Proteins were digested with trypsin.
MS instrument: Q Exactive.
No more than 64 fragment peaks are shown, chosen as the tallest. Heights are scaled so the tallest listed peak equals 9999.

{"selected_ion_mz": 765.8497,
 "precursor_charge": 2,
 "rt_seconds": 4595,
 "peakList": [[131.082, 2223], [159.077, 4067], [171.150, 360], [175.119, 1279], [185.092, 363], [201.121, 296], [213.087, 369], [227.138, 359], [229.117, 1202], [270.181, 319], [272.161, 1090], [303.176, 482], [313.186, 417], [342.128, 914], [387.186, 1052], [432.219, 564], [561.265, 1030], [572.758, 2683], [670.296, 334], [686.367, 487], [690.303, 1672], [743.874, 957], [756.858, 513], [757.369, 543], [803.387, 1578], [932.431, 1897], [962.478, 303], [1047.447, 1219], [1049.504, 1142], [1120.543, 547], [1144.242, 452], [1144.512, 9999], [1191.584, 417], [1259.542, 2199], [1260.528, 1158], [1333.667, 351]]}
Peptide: SALDPDEIEEEQR
Certainty: 99%
Other possibilities: none
Precursor error: +0.2 ppm
Share of listed intensity explained: 81%
Backbone bonds with an ion: 11 of 12
Precursor neutral mass: 1529.685 Da
Stretches of unproven order: S1-A2
Labelled peaks: 131.082 [a2], 159.077 [b2], 175.119 [y1], 185.092 [internal DP-CO], 201.121 [internal LD-CO], 213.087 [internal DP], 229.117 [internal LD], 272.161 [b3], 303.176 [y2], 342.128 [internal PDE], 387.186 [b4], 432.219 [y3], 561.265 [y4], 572.758 [y9++], 690.303 [y5], 803.387 [y6], 932.431 [y7], 1047.447 [y8], 1144.512 [y9], 1259.542 [y10]